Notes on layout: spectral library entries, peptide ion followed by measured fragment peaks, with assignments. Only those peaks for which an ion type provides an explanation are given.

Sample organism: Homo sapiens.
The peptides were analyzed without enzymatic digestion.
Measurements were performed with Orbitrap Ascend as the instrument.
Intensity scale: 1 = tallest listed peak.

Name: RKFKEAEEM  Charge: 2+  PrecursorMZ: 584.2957
261.091:0.03 "y2-H2O"
560.369:0.02 "b4"
689.411:0.02 "b5"
760.447:0.02 "b6"
861.497:0.01 "a7"
871.474:0.02 "b7-H2O"
889.490:0.11 "b7"
990.538:0.02 "a8"
1000.520:0.04 "b8-H2O"
1018.536:0.19 "b8"
1167.579:1.00 "precursor"
Estimated confidence: high

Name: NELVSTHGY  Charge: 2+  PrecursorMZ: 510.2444
110.071:0.10 "immonium H"
195.088:0.06 "int HG"
216.098:0.46 "a2"
226.082:0.35 "b2-H2O"
239.116:0.05 "int TH"
244.093:0.47 "b2"
326.146:0.08 "int STH"
340.151:0.08 "b3-NH3"
357.177:0.44 "b3"
376.162:0.42 "y3"
383.169:0.07 "int STHG"
425.215:0.10 "int VSTH"
477.209:0.16 "y4"
564.242:0.75 "y5"
645.300:0.07 "y6-H2O"
663.310:0.94 "y6"
776.395:1.00 "y7"
Estimated confidence: high

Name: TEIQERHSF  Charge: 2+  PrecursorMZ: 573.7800
110.071:0.02 "immonium H"
120.081:0.02 "immonium F"
166.086:0.02 "y1"
203.103:0.12 "a2"
231.098:0.14 "b2"
253.118:0.03 "y2"
447.726:0.04 "b7 2+"
523.259:0.04 "y8 2+"
546.274:0.02 "y4"
675.321:0.06 "y5"
757.383:0.04 "b6"
803.380:0.13 "y6"
894.445:0.05 "b7"
916.465:0.33 "y7"
981.473:0.09 "b8"
1146.555:1.00 "precursor"
Estimated confidence: high